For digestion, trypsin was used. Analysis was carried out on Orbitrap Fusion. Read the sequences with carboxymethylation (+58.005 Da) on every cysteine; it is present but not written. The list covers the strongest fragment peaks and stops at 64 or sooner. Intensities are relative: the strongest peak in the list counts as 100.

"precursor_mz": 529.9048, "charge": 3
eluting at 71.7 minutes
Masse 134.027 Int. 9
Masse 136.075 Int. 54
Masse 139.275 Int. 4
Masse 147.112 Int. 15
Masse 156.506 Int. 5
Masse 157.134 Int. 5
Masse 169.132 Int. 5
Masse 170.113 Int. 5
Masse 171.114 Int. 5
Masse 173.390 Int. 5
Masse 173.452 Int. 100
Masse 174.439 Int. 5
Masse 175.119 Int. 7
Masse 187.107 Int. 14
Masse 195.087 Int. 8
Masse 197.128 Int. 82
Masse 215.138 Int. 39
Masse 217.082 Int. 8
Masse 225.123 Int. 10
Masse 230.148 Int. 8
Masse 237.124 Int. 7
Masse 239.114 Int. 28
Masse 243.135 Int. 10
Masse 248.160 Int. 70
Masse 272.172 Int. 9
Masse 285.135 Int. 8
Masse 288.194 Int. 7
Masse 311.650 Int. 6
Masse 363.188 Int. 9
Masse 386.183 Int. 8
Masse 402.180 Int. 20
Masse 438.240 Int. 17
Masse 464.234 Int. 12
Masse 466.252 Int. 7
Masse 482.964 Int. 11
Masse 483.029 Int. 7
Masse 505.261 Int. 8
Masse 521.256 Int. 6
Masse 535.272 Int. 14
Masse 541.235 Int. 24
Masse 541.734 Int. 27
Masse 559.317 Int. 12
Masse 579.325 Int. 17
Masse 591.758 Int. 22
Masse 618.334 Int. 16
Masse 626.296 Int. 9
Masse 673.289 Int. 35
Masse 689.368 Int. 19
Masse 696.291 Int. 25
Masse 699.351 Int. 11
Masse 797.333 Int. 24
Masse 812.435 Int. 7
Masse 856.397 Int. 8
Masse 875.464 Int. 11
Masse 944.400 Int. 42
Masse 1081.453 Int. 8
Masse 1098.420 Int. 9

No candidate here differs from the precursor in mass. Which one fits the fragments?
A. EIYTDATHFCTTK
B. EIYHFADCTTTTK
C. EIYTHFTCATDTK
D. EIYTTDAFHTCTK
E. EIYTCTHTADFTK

C, sequence EIYTHFTCATDTK. In terms of matched b and y ions, the counts are 7 for A, 5 for B, 13 for C, 7 for D and 7 for E.

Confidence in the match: firm
What each peak is: 136.075 immonium Y, 147.112 y1, 215.138 a2, 217.082 int TD, 225.123 b2-H2O, 230.148 y2-H2O, 239.114 int TH, 243.135 b2, 248.160 y2, 285.135 int HF, 363.188 y3, 386.183 int THF, 402.180 int YTH, 464.234 y4, 535.272 y5, 541.235 y9²⁺, 541.734 y9²⁺ isotope, 591.758 y10²⁺, 626.296 b5-H2O, 673.289 y11²⁺, 696.291 y6, 797.333 y7, 944.400 y8, 1081.453 y9